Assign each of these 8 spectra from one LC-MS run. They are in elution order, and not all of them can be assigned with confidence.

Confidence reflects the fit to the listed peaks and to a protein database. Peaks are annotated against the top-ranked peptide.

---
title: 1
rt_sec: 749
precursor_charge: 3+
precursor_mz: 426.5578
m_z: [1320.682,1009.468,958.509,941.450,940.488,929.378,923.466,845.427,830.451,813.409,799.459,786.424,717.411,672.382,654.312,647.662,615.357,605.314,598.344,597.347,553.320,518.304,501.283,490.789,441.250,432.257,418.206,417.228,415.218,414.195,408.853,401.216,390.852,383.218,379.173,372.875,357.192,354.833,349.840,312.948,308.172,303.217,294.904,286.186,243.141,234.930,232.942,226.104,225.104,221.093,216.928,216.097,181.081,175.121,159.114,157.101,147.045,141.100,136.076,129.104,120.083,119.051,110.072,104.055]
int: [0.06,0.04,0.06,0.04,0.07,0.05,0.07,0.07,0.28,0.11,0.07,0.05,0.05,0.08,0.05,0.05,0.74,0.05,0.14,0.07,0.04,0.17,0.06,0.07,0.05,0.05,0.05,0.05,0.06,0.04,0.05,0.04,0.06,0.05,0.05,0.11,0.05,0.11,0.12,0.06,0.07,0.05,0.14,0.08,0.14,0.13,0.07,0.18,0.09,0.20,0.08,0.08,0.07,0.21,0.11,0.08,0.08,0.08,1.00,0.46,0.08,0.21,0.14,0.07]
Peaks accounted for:
- y1+ +R, 175.121
- y2+ +K, 303.217
- y4+ +TN, 518.304
- y5+ +P, 615.357
- y7+ +NT, 830.451
- y8+ +Q, 958.509
- b2+ +YG, 221.093
- y2-NH3+, 286.186
- y4-NH3+, 501.283
- y5-H2O+, 597.347
- y8-H2O+, 940.488
- int. NT, 216.097
- int. PTNK, 441.250
- immonium Y, 136.076
Peptide: YGVQNTPTNKR (confidence 0.99)
Formula: C54H88N18O18
Calculated mass: 1276.6524 Da
Share of listed intensity explained: 42%
Measured neutral mass: 1276.652 Da

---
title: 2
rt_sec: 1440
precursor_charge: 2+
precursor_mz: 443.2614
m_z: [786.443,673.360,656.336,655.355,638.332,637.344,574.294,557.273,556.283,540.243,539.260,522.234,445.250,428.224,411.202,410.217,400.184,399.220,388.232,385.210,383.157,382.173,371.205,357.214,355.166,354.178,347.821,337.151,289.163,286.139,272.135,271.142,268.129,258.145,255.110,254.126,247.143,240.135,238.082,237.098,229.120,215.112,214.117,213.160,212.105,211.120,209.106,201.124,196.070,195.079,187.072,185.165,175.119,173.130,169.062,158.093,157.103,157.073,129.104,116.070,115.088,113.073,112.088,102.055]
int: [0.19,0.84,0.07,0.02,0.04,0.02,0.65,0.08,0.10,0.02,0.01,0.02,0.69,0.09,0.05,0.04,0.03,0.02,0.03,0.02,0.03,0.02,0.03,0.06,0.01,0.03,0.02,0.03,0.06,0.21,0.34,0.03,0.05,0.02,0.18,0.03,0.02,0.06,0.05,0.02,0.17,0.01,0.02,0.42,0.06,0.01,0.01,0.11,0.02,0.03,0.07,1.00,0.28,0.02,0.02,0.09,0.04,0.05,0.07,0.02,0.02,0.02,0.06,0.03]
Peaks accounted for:
- y1+ +R, 175.119
- y2+ +N, 289.163
- y3+ +V, 388.232
- y4+ +G, 445.250
- y5+ +E, 574.294
- y6+ +V, 673.360
- y7+ +L, 786.443
- b2+ +VL, 213.160
- y1-NH3+, 158.093
- y2-NH3+, 272.135
- y3-NH3+, 371.205
- y4-NH3+, 428.224
- y5-H2O+, 556.283
- y5-NH3+, 557.273
- y6-H2O+, 655.355
- y6-NH3+, 656.336
- y7-NH3++, 385.210
- a2+, 185.165
- int. EG-H2O, 169.062
- int. EG, 187.072
- int. VE-CO, 201.124
- int. VN, 214.117
- int. VE, 229.120
- int. VEG-H2O, 268.129
- int. GVN, 271.142
- int. VEG, 286.139
- int. EGVN, 400.184
- immonium E, 102.055
- immonium R-NH3, 112.088
Peptide: VLVEGVNR (confidence 0.99)
Formula: C38H68N12O12
Calculated mass: 884.5080 Da
Share of listed intensity explained: 83%
Measured neutral mass: 884.508 Da

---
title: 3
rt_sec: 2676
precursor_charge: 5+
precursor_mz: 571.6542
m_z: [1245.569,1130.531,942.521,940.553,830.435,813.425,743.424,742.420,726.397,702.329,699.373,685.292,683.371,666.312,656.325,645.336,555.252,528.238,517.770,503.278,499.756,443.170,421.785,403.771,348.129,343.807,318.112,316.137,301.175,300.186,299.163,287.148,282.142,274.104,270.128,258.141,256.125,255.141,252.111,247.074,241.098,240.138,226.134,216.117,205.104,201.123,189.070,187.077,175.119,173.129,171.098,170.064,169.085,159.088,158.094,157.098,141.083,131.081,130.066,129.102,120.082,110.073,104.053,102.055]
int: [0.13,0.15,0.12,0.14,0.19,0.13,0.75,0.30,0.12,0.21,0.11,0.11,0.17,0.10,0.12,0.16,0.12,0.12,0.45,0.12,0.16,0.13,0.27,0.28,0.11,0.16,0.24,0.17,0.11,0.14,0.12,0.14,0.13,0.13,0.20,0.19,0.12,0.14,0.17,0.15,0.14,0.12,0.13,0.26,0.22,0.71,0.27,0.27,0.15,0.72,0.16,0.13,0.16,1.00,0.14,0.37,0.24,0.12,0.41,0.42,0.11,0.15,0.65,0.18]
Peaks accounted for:
- y5+, 683.371
- y6+ +F, 830.435
- y9+ +AND, 1130.531
- y10+ +D, 1245.569
- b2+ +MG, 189.070
- b3+ +E, 318.112
- y1-H2O+, 129.102
- y2-H2O+, 258.141
- y2-NH3++, 130.066
- immonium E, 102.055
- immonium M, 104.053
- immonium H, 110.073
- immonium F, 120.082
Peptide: MGEWSADSKTNVATMDANDFRHNEK (confidence 0.90)
Formula: C118H180N36O43S2
Calculated mass: 2853.2446 Da
Share of listed intensity explained: 23%
Measured neutral mass: 2853.235 Da

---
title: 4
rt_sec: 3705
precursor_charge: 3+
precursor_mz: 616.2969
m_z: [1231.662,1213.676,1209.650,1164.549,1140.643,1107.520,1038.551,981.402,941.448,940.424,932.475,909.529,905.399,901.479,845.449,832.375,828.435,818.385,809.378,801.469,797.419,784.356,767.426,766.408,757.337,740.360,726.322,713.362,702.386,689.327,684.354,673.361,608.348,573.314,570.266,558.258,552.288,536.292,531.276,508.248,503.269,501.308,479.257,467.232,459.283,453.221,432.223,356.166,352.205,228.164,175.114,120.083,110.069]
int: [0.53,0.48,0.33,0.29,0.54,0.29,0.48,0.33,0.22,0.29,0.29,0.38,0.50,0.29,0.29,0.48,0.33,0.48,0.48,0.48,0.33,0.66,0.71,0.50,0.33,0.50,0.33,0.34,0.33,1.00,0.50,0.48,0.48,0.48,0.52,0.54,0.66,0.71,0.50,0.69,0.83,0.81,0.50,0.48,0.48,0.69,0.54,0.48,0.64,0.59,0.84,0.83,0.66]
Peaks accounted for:
- y1+ +R, 175.114
- y4+ +AAW, 503.269
- y6+ +GE, 689.327
- y7+ +E, 818.385
- y8+ +S, 905.399
- y11+ +TAS, 1164.549
- b4+, 479.257
- b5+ +G, 536.292
- immonium H, 110.069
- immonium F, 120.083
Peptide: HLIDGFTASSEGEAAWR (confidence 0.90)
Formula: C81H119N23O27
Calculated mass: 1845.8646 Da
Share of listed intensity explained: 25%
Measured neutral mass: 1845.869 Da

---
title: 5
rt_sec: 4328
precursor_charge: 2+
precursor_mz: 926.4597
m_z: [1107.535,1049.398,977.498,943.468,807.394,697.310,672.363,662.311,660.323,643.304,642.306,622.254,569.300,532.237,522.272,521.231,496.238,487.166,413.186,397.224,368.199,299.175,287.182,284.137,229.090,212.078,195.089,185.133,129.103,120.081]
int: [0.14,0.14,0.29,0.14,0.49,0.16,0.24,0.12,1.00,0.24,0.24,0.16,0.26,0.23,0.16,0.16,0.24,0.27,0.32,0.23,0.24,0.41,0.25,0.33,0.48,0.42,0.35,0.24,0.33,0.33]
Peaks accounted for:
- y6+, 660.323
- y7+ +F, 807.394
- y9+ +GL, 977.498
- b3+ +ALN, 299.175
- y1-H2O+, 129.103
- y6-H2O+, 642.306
- y6-NH3+, 643.304
- immonium F, 120.081
Peptide: ALNNLGYEGLFPADETK (confidence 0.90)
Formula: C83H126N20O28
Calculated mass: 1850.9050 Da
Share of listed intensity explained: 39%
Measured neutral mass: 1850.905 Da

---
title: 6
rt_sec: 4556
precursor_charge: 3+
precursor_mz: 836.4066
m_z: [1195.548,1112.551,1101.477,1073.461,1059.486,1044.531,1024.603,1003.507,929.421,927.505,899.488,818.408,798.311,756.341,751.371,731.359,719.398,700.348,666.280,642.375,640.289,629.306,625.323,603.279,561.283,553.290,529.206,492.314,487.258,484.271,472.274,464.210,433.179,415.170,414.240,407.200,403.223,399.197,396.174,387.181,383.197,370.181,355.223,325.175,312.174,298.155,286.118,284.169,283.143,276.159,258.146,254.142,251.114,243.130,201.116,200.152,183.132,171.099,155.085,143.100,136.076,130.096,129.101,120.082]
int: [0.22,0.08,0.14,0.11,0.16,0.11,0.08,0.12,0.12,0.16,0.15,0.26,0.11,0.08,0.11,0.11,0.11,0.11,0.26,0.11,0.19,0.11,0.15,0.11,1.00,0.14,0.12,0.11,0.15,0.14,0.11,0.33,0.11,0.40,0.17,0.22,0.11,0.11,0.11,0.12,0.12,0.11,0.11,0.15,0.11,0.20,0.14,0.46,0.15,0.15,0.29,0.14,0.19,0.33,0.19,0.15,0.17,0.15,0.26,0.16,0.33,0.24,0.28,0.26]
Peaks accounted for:
- y2+ +EK, 276.159
- y3+ +M, 407.200
- y4+ +G, 464.210
- y8+, 818.408
- b11+, 1195.548
- y1-H2O+, 129.101
- y2-H2O+, 258.146
- immonium F, 120.082
- immonium Y, 136.076
Peptide: STLEVGDKSYDYFALSAVPGMEK (confidence 0.60) / none of these (confidence 0.40)
Measured neutral mass: 2506.198 Da

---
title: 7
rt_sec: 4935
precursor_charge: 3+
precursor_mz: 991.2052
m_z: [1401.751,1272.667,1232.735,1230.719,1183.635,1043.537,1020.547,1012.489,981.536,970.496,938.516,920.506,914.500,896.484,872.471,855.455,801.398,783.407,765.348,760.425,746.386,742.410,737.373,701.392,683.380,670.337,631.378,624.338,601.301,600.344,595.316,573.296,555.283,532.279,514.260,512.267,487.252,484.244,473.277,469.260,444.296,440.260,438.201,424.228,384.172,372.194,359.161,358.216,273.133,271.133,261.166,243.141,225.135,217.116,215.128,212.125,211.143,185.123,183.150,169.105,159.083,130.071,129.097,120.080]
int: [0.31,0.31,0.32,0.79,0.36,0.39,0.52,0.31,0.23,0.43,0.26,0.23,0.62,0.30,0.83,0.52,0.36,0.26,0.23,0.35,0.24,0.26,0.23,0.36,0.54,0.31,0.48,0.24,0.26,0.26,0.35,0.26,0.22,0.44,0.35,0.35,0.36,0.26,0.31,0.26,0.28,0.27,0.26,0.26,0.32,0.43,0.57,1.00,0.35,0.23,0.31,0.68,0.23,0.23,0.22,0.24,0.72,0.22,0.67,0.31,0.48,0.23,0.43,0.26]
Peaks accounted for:
- y6+, 631.378
- y7+ +E, 760.425
- y11+, 1230.719
- b6+, 532.279
- b9+ +PAT, 801.398
- b10+ +L, 914.500
- b11+ +E, 1043.537
- b13++ +TG, 601.301
- b14+ +A, 1272.667
- y7-H2O+, 742.410
- y7-NH3++, 372.194
- y19-H2O++, 1020.547
- b6-H2O+, 514.260
- b9-H2O+, 783.407
- b10-H2O+, 896.484
- int. PLF, 358.216
- int. ETGA, 359.161
- int. PLFIE, 600.344
- int. PLFIET, 701.392
- immonium F, 120.080
Peptide: STGGTKPATLETGAEIQVPLFIETGNVLK (confidence 0.90)
Formula: C132H219N33O44
Calculated mass: 2970.5914 Da
Share of listed intensity explained: 37%
Measured neutral mass: 2970.594 Da

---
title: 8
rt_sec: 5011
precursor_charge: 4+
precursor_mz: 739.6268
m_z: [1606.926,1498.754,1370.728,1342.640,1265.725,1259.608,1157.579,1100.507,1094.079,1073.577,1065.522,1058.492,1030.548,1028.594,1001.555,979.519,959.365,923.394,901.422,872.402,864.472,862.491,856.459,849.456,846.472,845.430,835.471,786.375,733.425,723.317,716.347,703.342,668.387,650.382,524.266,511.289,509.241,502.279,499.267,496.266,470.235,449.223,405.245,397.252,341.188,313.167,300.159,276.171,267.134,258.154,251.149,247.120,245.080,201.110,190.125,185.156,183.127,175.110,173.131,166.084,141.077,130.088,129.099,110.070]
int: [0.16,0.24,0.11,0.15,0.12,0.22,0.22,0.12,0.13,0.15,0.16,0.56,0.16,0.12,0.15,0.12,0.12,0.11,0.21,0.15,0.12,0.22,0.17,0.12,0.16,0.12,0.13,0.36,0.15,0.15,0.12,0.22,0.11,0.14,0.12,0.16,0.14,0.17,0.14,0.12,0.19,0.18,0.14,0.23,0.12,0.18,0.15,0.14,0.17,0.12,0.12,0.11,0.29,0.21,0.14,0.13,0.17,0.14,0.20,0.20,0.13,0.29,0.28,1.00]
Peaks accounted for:
- y7+, 862.491
- b2+ +ED, 245.080
- b10+, 1065.522
- y1-NH3+, 130.088
- y9-NH3+, 1073.577
- b10-H2O++, 524.266
- immonium H, 110.070
Peptide: EDIHTVGELAERAESDLLDIRNFGQK (confidence 0.60) / none of these (confidence 0.40)
Measured neutral mass: 2954.478 Da

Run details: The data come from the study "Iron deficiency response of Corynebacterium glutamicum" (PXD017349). The sample was obtained from Corynebacterium glutamicum ATCC 13032. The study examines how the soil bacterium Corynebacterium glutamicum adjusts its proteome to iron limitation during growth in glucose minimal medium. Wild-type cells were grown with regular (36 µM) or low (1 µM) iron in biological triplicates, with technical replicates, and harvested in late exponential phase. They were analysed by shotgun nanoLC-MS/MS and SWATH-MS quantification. Conditions of this sample: strain: ATCC 13032; genotype: wild type; material: cells; medium: glucose minimal medium; time: late exponential phase; treatment: regular iron; dose: 36 µM iron. Digest: trypsin. The spectra were recorded on TripleTOF 6600.